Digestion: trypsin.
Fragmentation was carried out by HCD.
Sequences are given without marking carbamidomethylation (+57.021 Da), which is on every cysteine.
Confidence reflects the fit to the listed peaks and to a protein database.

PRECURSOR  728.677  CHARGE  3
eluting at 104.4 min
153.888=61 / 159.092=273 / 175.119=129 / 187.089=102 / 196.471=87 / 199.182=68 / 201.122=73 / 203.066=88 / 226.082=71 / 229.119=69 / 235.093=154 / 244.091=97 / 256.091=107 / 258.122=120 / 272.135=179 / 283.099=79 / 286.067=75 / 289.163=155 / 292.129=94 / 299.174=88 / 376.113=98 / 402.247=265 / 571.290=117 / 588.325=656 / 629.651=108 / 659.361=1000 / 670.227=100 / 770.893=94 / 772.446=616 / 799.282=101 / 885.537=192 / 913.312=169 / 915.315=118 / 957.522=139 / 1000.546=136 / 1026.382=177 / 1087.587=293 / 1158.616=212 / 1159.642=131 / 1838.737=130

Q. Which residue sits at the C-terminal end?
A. R (arginine).

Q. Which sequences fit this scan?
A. MMEDYENLASDLLAWINR, confident

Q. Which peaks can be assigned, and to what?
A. 159.092: Imm-W; 175.119: y1; 201.122: int(DL-CO); 203.066: int(SD); 226.082: int(EN-H2O); 229.119: int(DL); 235.093: a2; 244.091: int(EN); 258.122: int(AW); 272.135: y2-NH3; 289.163: y2; 299.174: int(NLA); 402.247: y3; 571.290: y4-NH3; 588.325: y4; 659.361: y5; 670.227: b5; 772.446: y6; 885.537: y7; 913.312: b7; 1000.546: y8; 1026.382: b8; 1087.587: y9; 1158.616: y10

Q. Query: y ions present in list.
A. y1, y2, y3, y4, y5, y6, y7, y8, y9 and y10.

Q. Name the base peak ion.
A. The ion observed at m/z 659.361 is y5. It represents the last 5 residues (AWINR), charge 1+.

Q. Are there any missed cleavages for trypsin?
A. It has none.